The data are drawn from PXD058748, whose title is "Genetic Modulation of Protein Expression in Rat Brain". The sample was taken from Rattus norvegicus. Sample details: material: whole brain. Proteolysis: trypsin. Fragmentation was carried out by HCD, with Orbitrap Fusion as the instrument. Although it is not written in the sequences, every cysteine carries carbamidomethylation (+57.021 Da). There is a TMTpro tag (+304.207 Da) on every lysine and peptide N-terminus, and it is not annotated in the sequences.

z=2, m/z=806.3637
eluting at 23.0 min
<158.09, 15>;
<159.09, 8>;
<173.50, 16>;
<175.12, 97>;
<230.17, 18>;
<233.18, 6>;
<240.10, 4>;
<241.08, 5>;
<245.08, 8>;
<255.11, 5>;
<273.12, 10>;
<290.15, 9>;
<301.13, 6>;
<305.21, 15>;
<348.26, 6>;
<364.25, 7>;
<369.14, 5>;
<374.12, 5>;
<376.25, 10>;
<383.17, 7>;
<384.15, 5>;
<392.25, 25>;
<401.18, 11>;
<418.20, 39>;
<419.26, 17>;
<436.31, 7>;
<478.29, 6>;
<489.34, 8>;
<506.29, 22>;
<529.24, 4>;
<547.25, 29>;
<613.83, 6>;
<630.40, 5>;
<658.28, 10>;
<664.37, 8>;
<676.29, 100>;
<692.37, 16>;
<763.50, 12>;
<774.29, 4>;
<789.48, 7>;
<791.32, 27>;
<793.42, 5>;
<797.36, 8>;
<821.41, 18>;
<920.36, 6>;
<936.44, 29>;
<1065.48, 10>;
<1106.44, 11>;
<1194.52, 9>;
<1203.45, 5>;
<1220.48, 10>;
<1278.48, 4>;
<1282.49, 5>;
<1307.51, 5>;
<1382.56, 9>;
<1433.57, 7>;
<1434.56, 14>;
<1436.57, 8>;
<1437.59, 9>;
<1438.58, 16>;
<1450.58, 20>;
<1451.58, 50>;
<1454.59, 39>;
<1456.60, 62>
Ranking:
1. SNWEDEEQDR: very strong
Mods: only the fixed ones
Monoisotopic mass: 1610.7133 Da
Error: -0.3 ppm
Taxon: Rattus norvegicus
Neutral mass: 1610.713 Da
Residues whose order the peaks leave open: none
Ion assignments: 175.12 y1 +R; 290.15 y2 +D; 418.20 y3 +Q; 547.25 y4 +E; 676.29 y5 +E; 791.32 y6 +D; 920.36 y7 +E; 1106.44 y8 +W; 1220.48 y9 +N; 392.25 b1 +S; 506.29 b2 +N; 692.37 b3 +W; 821.41 b4 +E; 936.44 b5 +D; 1065.48 b6 +E; 1194.52 b7 +E; 158.09 y1-NH3; 273.12 y2-NH3; 401.18 y3-NH3; 529.24 y4-H2O; 658.28 y5-H2O; 774.29 y6-NH3; 1203.45 y9-NH3; 364.25 a1; 478.29 a2; 664.37 a3; 793.42 a4; 797.36 prec-H2O++; 245.08 internal-ED; 301.13 internal-NW; 374.12 internal-EDE; 159.09 imm W; 305.21 cleaved tag